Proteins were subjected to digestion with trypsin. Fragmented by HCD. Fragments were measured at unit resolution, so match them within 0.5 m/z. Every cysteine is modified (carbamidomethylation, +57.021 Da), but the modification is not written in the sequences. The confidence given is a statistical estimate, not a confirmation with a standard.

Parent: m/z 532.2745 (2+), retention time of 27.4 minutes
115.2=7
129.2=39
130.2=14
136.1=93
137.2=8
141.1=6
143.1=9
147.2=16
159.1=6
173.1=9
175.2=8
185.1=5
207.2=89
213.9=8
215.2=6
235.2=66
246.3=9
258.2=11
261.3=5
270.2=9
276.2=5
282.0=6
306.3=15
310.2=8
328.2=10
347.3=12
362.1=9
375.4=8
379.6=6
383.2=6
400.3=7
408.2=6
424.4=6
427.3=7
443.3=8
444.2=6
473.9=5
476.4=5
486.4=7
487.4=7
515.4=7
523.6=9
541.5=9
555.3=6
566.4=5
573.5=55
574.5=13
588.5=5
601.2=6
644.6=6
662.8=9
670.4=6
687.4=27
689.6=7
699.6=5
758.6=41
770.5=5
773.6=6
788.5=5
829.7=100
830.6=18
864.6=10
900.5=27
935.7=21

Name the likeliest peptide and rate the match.
YAAANPETVK
Certainty: 0.99

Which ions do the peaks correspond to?
129.2  y1-18
147.2  y1
207.2  a2
235.2  b2
246.3  y2
306.3  b3
347.3  y3
476.4  y4
523.6  prec-18^2
573.5  y5
574.5  y5+i
588.5  b6
670.4  y6-17
687.4  y6
758.6  y7
829.7  y8
830.6  y8+i
900.5  y9

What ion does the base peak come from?
m/z 829.7 is due to y8, that is, the last 8 residues (AANPETVK), charge 1+.